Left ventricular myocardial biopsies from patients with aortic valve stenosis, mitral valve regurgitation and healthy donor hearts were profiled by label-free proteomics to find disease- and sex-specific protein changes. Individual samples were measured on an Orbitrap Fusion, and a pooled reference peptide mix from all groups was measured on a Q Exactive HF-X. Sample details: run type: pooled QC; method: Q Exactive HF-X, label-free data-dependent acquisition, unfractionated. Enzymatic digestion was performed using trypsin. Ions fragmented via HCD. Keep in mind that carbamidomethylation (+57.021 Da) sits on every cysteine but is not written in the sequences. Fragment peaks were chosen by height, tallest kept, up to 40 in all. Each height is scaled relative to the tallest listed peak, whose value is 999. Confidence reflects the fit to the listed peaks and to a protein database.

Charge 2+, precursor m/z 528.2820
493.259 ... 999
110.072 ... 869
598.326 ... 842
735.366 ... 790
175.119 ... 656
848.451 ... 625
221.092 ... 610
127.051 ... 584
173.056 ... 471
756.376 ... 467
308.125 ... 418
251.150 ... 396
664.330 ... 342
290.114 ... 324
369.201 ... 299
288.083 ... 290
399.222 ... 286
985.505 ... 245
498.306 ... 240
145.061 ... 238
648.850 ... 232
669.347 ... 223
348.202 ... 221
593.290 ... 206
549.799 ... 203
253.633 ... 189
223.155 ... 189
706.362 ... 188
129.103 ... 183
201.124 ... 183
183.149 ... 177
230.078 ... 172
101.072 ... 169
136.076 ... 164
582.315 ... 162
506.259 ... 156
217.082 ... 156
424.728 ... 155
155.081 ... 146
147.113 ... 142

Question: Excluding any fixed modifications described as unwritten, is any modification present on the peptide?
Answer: None to report.

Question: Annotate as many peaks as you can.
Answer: 110.072 = imm H, 175.119 = y1, 201.124 = b2, 582.315 = y6, 669.347 = y7, 756.376 = y8

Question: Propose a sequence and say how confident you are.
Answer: LSVSSGAAAHR
How sure: 99%
Close rivals: none in contention

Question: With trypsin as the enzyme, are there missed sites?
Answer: No missed cleavages.

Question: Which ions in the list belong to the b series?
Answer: b2.

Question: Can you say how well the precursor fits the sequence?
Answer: Against the calculated m/z of 528.2833, the error is -2.4 ppm.

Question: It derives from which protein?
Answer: Laminin subunit alpha-4 (LAMA4, Q16363), residues 299 to 309.